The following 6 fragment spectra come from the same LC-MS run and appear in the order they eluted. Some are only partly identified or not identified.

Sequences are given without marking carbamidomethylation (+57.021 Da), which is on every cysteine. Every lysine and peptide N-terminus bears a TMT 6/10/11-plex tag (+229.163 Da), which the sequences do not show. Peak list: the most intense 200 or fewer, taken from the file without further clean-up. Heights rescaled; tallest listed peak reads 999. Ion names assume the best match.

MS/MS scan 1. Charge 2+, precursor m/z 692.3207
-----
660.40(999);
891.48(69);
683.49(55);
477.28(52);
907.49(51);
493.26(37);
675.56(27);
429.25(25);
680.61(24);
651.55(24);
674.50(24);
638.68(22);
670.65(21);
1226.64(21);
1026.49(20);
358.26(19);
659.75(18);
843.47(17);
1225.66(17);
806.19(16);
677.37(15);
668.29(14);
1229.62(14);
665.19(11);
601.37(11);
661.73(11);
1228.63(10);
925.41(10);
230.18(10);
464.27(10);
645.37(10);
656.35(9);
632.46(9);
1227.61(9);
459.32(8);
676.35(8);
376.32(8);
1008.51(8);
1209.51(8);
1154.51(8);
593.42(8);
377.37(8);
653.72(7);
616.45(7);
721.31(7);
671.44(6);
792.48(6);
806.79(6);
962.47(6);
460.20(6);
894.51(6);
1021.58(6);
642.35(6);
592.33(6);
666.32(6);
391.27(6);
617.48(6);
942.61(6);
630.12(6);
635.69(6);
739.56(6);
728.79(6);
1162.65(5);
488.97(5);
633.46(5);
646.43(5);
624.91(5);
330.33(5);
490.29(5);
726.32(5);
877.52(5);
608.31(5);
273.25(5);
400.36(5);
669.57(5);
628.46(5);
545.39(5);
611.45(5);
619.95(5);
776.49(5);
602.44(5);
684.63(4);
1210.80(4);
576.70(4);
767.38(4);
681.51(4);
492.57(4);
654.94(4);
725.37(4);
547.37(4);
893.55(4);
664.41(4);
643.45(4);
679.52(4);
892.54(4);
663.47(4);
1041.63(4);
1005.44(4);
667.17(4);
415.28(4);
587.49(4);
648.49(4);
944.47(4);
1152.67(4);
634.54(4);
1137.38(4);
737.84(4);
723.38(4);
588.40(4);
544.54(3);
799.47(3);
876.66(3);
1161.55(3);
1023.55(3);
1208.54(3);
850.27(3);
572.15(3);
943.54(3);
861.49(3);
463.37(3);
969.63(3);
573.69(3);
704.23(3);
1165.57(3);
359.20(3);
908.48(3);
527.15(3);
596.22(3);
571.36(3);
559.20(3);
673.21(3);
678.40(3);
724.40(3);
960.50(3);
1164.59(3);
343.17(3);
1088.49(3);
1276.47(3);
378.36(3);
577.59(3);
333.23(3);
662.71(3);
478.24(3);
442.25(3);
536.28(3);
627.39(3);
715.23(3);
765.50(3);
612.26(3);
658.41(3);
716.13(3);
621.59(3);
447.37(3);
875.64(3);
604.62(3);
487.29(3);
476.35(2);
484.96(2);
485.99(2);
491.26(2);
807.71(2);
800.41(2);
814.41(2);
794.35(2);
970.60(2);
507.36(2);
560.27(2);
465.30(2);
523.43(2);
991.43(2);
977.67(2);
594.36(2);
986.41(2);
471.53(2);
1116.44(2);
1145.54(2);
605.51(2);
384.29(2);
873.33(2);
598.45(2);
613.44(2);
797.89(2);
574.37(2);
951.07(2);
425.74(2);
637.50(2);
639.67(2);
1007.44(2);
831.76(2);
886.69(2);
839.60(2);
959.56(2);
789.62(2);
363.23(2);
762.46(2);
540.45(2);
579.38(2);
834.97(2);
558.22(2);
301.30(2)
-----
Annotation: y4 = 477.28; y8 = 1026.49; parent-H2O++ = 683.49; y4 13C = 478.24
Leading candidate: QTWM[Oxidation]DNMGR
Est. probability: 50%
Close rivals: QTWMDNM[Oxidation]GR (40%)
Positional isomers that this scan does not fully resolve.
Protein: DNA topoisomerase 2-alpha (TOP2A, P11388)

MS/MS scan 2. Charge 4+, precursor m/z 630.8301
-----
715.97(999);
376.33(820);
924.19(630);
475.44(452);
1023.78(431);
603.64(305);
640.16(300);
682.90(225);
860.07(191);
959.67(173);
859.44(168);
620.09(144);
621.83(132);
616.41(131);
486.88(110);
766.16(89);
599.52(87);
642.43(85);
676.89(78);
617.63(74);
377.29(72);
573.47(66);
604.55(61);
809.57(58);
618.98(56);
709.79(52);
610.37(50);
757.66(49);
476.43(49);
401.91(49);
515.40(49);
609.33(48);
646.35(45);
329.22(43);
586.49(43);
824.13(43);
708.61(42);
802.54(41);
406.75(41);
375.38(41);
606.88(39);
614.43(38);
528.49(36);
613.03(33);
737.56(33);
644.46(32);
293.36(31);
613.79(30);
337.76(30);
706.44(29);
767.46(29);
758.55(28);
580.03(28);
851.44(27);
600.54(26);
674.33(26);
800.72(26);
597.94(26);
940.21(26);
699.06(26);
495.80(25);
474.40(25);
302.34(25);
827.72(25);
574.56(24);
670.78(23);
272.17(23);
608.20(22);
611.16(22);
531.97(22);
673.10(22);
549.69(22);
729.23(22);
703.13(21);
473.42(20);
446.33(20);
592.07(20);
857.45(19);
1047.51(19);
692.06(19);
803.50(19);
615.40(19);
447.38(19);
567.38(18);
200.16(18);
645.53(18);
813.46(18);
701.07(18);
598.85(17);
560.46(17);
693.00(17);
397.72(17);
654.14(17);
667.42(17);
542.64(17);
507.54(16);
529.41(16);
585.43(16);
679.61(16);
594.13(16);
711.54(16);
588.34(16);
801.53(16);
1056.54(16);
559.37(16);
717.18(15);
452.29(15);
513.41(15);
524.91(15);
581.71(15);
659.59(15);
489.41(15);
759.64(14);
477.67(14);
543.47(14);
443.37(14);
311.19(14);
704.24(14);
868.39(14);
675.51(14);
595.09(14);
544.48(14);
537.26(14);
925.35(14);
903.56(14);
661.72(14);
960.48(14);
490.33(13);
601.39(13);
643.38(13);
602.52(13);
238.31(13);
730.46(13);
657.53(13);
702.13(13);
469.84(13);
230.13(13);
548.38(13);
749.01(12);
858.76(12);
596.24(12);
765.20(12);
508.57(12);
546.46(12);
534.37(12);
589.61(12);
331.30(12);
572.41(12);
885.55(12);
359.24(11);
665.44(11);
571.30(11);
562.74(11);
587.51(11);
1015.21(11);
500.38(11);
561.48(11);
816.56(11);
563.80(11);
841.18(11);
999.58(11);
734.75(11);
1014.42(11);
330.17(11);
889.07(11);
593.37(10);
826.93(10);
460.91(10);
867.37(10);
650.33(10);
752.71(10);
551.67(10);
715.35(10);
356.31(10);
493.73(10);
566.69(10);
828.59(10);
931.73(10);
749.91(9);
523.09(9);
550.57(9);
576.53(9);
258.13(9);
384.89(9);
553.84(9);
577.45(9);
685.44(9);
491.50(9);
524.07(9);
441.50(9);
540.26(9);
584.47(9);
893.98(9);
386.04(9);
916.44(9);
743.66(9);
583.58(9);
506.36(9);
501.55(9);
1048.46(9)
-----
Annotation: y1 = 376.33; y2 = 475.44; y3 = 603.64; y9++ = 644.46; y10++ = 737.56; y11++ = 766.16; y12++ = 809.57; y14++ = 940.21; b2 = 446.33; b4 = 642.43; b5 = 802.54; b13++ = 859.44; b14++ = 924.19; b15++ = 959.67; b16++ = 1023.78; a3 = 515.40; y1 13C = 377.29; y2 13C = 476.43; y3 13C = 604.55; b4 13C = 643.38; b5 13C = 803.50
Leading candidate: ESPVCTSGWYHLAEAQVK
Est. probability: 99%
Modified residues: only the fixed ones
Monoisotopic mass: 2519.2884 Da
Error: +1.1 ppm
Backbone bonds with an ion: 12 of 17
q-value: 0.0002
Protein: Superkiller complex protein 3 (SKIC3, Q6PGP7)

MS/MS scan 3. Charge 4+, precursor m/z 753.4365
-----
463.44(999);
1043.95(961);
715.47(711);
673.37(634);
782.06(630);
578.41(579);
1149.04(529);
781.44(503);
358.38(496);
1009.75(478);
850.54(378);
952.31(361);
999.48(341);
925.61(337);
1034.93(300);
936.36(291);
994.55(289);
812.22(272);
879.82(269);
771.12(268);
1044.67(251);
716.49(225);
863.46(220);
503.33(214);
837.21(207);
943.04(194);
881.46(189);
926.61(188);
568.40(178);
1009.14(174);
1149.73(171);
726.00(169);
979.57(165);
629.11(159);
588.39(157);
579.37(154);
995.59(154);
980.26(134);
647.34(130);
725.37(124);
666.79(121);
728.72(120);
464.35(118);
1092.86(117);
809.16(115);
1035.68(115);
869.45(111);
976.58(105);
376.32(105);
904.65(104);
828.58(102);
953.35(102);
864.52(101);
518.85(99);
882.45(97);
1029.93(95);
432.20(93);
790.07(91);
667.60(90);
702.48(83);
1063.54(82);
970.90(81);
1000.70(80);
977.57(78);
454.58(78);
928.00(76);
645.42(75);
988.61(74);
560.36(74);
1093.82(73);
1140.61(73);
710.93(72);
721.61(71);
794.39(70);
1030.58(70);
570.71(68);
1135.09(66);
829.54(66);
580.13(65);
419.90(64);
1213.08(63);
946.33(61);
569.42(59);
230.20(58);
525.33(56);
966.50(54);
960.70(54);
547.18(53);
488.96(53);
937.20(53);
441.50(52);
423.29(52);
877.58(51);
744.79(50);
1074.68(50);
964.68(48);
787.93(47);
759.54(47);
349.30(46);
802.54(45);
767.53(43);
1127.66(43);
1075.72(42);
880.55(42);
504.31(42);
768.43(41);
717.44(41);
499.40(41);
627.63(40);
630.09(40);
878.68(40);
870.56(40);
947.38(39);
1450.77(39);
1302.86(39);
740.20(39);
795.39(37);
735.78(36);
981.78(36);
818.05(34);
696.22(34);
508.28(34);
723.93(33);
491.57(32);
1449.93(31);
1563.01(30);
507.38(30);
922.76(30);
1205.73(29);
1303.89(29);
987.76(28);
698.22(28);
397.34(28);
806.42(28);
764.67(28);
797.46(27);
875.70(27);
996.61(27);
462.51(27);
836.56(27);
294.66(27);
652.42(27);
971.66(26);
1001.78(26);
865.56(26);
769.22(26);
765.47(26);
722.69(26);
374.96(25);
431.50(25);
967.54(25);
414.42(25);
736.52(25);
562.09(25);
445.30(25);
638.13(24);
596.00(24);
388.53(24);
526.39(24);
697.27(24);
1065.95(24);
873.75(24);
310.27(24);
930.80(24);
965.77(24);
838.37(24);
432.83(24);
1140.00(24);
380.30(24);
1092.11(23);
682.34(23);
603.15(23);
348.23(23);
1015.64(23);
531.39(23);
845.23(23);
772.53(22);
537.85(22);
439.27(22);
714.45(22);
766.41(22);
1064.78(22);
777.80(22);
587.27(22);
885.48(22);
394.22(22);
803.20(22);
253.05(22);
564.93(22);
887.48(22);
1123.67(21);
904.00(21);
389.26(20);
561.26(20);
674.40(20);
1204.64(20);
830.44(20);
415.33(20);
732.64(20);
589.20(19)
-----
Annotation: y1 = 376.32; y2 = 463.44; y3 = 578.41; y4 = 715.47; y5 = 828.58; y6 = 925.61; y8 = 1140.61; y11 = 1449.93; y11++ = 725.37; y14++ = 1009.14; y14+++ = 673.37; y19+++ = 837.21; b3 = 503.33; b5 = 647.34; b6 = 794.39; b7 = 881.46; b8 = 994.55; b10 = 1204.64; b11++ = 781.44; b13++ = 879.82; b14++ = 936.36; b15++ = 979.57; b16++ = 1043.95; b18++ = 1149.04; b20+++ = 850.54; b7-H2O = 863.46; b8-H2O = 976.58; b16-H2O++ = 1034.93; y1-H2O or y4++ = 358.38; y2 13C = 464.35; b3 13C = 504.31; y3 13C = 579.37; y4 13C = 716.49; b6 13C = 795.39; y5 13C = 829.54; b7-H2O 13C = 864.52; b7 13C = 882.45; y6 13C = 926.61; b8-H2O 13C = 977.57; b8 13C = 995.59
Leading candidate: ASDGSFSLPLKPVISQPIHDSK
Est. probability: 99%
Modified residues: only the fixed ones
Monoisotopic mass: 3009.7108 Da
Error: +2.0 ppm
Backbone bonds with an ion: 16 of 21
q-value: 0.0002
Protein: Nuclear factor NF-kappa-B p100 subunit (NFKB2, Q00653)

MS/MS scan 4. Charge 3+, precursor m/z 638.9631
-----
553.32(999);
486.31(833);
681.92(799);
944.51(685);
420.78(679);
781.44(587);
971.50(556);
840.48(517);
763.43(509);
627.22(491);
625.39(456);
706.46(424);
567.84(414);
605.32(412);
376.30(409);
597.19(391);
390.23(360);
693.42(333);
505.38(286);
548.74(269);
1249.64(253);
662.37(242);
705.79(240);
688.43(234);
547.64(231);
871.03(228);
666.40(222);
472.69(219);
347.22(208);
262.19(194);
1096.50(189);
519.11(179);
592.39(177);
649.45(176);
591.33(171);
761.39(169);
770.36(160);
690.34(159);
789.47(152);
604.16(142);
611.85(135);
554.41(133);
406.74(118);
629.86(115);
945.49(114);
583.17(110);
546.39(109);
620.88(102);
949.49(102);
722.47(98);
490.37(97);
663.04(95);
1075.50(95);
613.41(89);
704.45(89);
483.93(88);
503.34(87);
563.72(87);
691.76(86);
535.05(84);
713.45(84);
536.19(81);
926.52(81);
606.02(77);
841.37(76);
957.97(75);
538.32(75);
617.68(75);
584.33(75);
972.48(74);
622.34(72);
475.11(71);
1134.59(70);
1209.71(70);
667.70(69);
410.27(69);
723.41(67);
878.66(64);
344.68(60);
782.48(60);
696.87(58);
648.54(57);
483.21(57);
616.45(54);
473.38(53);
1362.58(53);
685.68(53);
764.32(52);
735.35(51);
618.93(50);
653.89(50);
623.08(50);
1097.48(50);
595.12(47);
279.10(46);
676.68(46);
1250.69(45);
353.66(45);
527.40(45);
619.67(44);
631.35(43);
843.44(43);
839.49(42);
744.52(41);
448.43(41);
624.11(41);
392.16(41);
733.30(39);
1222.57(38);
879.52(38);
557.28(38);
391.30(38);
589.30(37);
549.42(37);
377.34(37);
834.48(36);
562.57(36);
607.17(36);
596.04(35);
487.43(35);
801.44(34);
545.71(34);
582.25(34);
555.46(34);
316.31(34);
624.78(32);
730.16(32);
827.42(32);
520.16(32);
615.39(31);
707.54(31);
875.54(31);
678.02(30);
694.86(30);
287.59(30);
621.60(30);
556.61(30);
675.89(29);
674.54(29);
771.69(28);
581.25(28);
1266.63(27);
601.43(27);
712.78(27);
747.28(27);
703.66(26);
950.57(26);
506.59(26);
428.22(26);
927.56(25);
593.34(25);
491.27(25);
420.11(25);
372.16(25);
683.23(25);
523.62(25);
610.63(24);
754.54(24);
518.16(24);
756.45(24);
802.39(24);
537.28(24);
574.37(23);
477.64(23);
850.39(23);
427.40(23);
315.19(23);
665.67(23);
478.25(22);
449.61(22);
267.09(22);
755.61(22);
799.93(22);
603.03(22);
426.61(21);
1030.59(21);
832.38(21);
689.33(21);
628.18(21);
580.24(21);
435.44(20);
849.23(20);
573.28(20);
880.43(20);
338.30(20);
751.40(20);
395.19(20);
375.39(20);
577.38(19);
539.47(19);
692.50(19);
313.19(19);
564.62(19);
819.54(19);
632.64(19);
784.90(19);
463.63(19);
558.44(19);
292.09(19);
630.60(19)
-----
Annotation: y2 = 262.19; y3 = 390.23; y4 = 553.32; y5 = 666.40; y6 = 781.44; y7 = 944.51; y7++ = 472.69; y8 = 1075.50; y9 = 1222.57; y9++ = 611.85; b3 = 546.39; b4 = 693.42; b5 = 840.48; b5++ = 420.78; b6 = 971.50; b6++ = 486.31; b7 = 1134.59; b7++ = 567.84; b8 = 1249.64; b8++ = 625.39; b9 = 1362.58; b9++ = 681.92; b10++ = 763.43; b12++ = 871.03; y7-H2O = 926.52; y4 13C = 554.41; y6 13C = 782.48; b5 13C = 841.37; y7-H2O 13C = 927.56; y7 13C = 945.49; b6 13C = 972.48; b8 13C = 1250.69
Leading candidate: MGQM[Oxidation]FMYDLYQSR
Est. probability: 70%
Close rivals: M[Oxidation]GQMFMYDLYQSR (30%)
Positional isomers that this scan does not fully resolve.
Protein: Cleavage and polyadenylation specificity factor subunit 2 (CPSF2, Q9P2I0)

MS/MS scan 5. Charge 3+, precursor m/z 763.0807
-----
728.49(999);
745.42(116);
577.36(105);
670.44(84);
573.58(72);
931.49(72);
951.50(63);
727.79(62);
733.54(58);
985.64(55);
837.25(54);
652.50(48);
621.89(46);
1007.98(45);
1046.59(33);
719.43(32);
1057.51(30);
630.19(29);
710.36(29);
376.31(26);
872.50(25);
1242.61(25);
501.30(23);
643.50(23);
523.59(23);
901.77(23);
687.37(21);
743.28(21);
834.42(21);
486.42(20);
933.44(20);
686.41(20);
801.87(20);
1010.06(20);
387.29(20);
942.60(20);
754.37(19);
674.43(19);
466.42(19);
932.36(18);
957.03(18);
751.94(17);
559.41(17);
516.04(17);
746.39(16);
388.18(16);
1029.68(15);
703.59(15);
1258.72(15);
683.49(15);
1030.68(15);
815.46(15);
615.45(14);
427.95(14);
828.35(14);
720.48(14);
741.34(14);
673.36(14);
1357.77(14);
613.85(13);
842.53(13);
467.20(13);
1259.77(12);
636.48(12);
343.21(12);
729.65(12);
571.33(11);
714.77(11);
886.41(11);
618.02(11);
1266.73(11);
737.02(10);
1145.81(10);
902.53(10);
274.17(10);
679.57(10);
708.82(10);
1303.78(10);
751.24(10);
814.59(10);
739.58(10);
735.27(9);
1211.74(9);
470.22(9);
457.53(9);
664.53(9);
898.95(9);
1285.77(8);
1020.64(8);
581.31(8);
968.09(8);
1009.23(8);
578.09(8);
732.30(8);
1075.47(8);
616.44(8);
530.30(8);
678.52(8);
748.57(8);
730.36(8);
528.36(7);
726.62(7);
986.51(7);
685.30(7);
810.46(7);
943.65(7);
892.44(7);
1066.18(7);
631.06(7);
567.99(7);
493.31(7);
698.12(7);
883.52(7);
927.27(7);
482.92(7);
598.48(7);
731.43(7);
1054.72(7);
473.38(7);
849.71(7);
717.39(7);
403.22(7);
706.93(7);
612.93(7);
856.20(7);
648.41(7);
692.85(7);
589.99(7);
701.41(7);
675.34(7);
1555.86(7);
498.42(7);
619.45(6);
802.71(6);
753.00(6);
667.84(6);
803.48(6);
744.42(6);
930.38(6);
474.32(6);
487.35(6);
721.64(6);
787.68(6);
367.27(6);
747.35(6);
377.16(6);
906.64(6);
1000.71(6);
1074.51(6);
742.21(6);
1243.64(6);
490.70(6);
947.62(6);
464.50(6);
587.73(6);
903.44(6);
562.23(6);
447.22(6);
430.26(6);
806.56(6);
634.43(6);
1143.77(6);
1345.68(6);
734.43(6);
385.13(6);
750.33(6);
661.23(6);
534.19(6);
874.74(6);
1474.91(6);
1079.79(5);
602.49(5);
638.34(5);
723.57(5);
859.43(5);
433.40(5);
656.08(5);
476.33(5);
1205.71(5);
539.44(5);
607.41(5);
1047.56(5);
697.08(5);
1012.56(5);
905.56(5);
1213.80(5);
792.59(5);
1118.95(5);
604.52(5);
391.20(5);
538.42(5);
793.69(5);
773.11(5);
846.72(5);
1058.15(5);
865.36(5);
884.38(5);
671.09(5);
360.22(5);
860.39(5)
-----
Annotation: y4 = 486.42; y6 = 686.41; y14++ = 743.28; b9++ = 573.58; b14++ = 837.25; b15++ = 901.77; b12-H2O++ = 728.49; a8 = 1046.59; y4 13C = 487.35
Leading candidate: SWGLEGSQALSQQAEVIVR
Est. probability: 90%
Modified residues: only the fixed ones
Monoisotopic mass: 2286.2171 Da
Error: +1.4 ppm
Backbone bonds with an ion: 5 of 18
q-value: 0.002
Protein: Coiled-coil alpha-helical rod protein 1 (CCHCR1, Q8TD31)

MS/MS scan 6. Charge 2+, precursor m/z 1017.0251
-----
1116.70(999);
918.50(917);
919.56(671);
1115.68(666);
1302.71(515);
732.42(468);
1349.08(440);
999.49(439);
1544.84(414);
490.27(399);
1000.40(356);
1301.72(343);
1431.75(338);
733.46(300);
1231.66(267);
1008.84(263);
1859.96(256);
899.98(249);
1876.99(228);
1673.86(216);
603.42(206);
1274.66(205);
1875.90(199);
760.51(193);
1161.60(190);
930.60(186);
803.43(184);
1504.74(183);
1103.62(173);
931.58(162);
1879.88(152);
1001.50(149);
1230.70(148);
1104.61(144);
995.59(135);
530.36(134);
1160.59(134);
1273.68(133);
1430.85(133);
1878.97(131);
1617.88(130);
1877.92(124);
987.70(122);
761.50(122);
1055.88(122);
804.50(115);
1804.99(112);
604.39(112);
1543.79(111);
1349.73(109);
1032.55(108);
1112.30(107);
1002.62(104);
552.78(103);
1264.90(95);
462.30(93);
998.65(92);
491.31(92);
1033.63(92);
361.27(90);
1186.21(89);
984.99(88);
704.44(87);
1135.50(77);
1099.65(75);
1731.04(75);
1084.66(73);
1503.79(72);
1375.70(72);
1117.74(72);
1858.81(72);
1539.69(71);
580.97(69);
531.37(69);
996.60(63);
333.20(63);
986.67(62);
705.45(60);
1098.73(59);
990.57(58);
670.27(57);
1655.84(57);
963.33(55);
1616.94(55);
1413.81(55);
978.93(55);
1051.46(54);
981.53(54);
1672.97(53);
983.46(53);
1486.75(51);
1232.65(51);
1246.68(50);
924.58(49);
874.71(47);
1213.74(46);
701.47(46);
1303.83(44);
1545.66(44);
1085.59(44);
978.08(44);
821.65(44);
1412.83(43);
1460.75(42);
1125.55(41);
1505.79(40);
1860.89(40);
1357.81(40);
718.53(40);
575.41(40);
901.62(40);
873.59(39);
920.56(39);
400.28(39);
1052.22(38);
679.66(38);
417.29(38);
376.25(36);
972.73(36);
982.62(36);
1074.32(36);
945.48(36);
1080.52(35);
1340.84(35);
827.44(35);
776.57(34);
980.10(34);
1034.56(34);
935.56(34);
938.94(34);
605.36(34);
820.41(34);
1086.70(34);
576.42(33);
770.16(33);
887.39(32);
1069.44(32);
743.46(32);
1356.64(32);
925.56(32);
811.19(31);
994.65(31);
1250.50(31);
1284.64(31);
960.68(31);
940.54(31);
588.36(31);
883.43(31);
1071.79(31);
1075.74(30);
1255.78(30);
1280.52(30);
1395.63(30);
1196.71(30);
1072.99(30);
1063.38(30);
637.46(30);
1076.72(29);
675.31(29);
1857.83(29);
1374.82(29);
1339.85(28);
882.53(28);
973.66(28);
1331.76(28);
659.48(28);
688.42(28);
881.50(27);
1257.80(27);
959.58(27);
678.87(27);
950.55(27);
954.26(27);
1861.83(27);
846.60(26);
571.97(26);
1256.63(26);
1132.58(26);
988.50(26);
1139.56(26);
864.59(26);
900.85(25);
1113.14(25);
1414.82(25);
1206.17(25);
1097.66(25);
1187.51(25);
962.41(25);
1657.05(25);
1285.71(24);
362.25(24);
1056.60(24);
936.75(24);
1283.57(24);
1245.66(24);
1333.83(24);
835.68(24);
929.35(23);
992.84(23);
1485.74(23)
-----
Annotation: y3 = 417.29; y4 = 530.36; y5 = 659.48; y6 = 760.51; y7 = 873.59; y8 = 930.60; y10 = 1115.68; y11 = 1230.70; y12 = 1301.72; y13 = 1430.85; y14 = 1543.79; y15 = 1672.97; b1 = 361.27; b2 = 490.27; b3 = 603.42; b4 = 732.42; b5 = 803.43; b6 = 918.50; b7 = 1032.55; b8 = 1103.62; b9 = 1160.59; b10 = 1273.68; b11 = 1374.82; b12 = 1503.79; b13 = 1616.94; y3-NH3 = 400.28; y6-NH3 = 743.46; y10-H2O = 1097.66; y12-NH3 = 1284.64; y13-H2O = 1412.83; y15-NH3 = 1655.84; b12-H2O = 1485.74; b12-NH3 = 1486.75; a1 = 333.20; a2 = 462.30; a3 = 575.41; a4 = 704.44; b1 13C = 362.25; b2 13C = 491.31; y6 13C = 761.50; b5 13C = 804.50; b6 13C = 919.56; b8 13C = 1104.61; y12-NH3 13C = 1285.71
Leading candidate: MELEADNAGITEILER
Est. probability: 99%
Modified residues: only the fixed ones
Monoisotopic mass: 2032.0350 Da
Error: +0.3 ppm
Backbone bonds with an ion: 13 of 15
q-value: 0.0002
Protein: Inhibitor of growth protein 3 (ING3, Q9NXR8)

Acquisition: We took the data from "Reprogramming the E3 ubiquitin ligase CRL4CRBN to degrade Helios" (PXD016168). Species sampled: Homo sapiens. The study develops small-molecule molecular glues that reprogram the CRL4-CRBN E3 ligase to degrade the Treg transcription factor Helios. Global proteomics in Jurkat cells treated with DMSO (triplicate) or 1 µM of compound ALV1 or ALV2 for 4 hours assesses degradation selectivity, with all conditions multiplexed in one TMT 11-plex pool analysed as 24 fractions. The sample: run type: fraction series; strain: Jurkat; material: cells; health: T-cell acute lymphoblastic leukemia cell line; time: 4 hours; tmt channels: vehicle (DMSO) x3, ALV1 1 µM, ALV2 1 µM; fraction: 24. Protease used: trypsin. The mass spectrometer used was Orbitrap Fusion Lumos, with CID as the fragmentation method. MS2 resolution: low (0.5 m/z tolerance).